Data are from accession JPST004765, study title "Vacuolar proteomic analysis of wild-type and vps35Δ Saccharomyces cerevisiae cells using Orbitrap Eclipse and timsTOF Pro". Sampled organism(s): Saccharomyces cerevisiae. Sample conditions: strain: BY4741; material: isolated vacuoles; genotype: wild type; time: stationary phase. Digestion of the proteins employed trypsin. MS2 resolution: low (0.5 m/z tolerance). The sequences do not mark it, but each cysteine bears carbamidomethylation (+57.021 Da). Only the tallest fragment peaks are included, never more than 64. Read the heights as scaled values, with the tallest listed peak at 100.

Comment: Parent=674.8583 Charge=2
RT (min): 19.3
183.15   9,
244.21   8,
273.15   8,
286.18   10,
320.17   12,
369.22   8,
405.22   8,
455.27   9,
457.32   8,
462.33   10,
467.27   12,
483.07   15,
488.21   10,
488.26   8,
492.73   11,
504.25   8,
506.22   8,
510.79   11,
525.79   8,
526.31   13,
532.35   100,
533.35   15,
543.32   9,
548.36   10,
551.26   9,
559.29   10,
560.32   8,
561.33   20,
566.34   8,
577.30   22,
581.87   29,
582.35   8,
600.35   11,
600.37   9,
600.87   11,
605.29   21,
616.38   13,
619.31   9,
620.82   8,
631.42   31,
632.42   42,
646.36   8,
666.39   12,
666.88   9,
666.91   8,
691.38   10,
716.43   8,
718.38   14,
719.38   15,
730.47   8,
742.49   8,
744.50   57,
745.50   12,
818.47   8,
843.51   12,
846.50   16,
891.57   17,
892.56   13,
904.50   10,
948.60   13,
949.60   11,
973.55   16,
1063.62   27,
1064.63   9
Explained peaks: 532.35 (y6), 631.42 (y7 +V), 744.50 (y8 +L), 891.57 (y9 +F), 948.60 (y10 +G), 1063.62 (y11 +D), 581.87 (y12^2+ +V), 286.18 (b3 +ADV), 605.29 (b6 +DGF), 718.38 (b7 +L), 457.32 (y5-H2O), 577.30 (a6), 846.50 (a9), 533.35 (y6 isotope), 745.50 (y8 isotope), 1064.63 (y11 isotope)
Top candidate: ADVDGFLVGGASLK
Posterior probability: 0.99
Mods: none
Elemental formula: C60H97N15O20
Error: -1.0 ppm
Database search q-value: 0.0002
Species: Saccharomyces cerevisiae
Neutral mass: 1347.702 Da
Order taken from the database: A1-D2, G9-K14